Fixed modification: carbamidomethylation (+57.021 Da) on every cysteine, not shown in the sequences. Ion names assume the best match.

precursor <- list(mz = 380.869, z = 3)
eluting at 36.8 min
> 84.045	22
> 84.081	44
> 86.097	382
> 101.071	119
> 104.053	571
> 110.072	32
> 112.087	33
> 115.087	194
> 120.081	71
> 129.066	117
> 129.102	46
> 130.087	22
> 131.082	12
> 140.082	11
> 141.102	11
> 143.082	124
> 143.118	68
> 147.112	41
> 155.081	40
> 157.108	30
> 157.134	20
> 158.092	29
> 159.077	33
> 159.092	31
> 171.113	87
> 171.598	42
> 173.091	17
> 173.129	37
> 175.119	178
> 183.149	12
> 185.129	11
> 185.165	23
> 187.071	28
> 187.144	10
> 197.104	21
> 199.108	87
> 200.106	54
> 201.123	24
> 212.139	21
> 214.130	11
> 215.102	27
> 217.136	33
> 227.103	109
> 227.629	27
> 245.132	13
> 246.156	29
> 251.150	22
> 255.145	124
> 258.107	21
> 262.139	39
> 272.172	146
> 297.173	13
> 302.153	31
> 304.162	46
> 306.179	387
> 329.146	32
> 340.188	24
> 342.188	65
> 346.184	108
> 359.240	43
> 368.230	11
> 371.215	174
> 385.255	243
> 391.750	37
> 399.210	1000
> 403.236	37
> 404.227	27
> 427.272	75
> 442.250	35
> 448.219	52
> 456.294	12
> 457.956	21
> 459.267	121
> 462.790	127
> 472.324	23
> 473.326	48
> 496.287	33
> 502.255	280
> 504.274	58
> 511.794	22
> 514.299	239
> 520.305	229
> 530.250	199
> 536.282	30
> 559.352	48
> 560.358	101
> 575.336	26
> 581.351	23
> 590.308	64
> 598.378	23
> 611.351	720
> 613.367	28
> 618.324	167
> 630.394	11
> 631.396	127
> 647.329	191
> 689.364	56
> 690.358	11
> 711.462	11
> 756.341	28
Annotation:
- y1 +R, 175.119
- y2 +P, 272.172
- y3 +L, 385.255
- y4 +E, 514.299
- y5 +P, 611.351
- y5^2+, 306.179
- b2 +RG, 214.130
- b3 +Q, 342.188
- b3^2+, 171.598
- b4 +G, 399.210
- b4^2+, 200.106
- b5 +M, 530.250
- b7 +PE, 756.341
- y1-H2O, 157.108
- y1-NH3, 158.092
- y2-NH3, 255.145
- y3-NH3, 368.230
- y4-H2O, 496.287
- y5-H2O^2+, 297.173
- b2-NH3, 197.104
- a4, 371.215
- a5, 502.255
- int(PE-CO), 199.108
- int(PE), 227.103
- int(PEL), 340.188
- immonium E-H2O, 84.045
- immonium L/I, 86.097
- immonium Q, 101.071
- immonium M, 104.053
- immonium R-NH3, 112.087
Putative peptide: RGQGMPELPR
How sure: 99%
Other contenders: none close
Modifications: none
Explained intensity: 61%
Backbone bonds with an ion: 8 of 9
Protein match: Probable periplasmic serine endoprotease DegP-like (F7D13_16160, A0ABX6EM27)
Observed mass: 1139.585 Da

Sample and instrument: organism=Methylocystis hydrogenophila. Experimental condition: strain: SC2; material: cells. The peptides result from digestion with trypsin. Which instrument? Q Exactive.